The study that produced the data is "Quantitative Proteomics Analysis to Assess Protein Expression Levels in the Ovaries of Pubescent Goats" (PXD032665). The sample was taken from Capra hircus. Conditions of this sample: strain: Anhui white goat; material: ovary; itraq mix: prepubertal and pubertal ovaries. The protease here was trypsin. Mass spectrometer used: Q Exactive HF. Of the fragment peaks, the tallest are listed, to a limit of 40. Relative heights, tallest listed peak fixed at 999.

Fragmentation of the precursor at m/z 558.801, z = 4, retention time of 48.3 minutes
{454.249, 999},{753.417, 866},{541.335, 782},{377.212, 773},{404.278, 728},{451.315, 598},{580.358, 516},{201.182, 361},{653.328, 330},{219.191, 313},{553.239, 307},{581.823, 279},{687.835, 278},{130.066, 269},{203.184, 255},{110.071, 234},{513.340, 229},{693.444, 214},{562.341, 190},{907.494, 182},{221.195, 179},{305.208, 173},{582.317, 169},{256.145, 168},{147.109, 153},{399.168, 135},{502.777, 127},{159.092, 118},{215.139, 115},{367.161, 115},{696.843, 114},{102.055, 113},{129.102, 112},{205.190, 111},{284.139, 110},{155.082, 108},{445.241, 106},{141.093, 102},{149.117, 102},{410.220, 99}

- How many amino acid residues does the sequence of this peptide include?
  14 amino acid residues.

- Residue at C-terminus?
  Lysine (K).

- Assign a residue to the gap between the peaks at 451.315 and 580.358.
  The gap is 129.043, which matches glutamate (E), residue mass 129.043.

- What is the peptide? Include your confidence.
  [iTRAQ8plex]-VHPDPGPWDSFLEK[iTRAQ8plex]
Confidence: 0.99

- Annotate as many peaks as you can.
  immonium E = 102.055, immonium H = 110.071, int PG = 155.082, immonium W = 159.092, int PW-CO = 256.145, int PW = 284.139, int PDPG = 367.161, b4^2 = 377.212, b1 = 404.278, b6-H2O^2 = 445.241, y1 = 451.315, b6^2 = 454.249, b7^2 = 502.777, a2 = 513.340, b2 = 541.335, int PGPWD = 553.239, y2-H2O = 562.341, y2 = 580.358, b9^2 = 653.328, b10-H2O^2 = 687.835, y3 = 693.444, b10^2 = 696.843, b4 = 753.417, b6 = 907.494

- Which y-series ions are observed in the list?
  y1, y2 and y3.

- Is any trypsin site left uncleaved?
  It has none.

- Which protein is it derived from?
  Sulfotransferase (LOC102183750, A0A452F929), residues 148 to 161.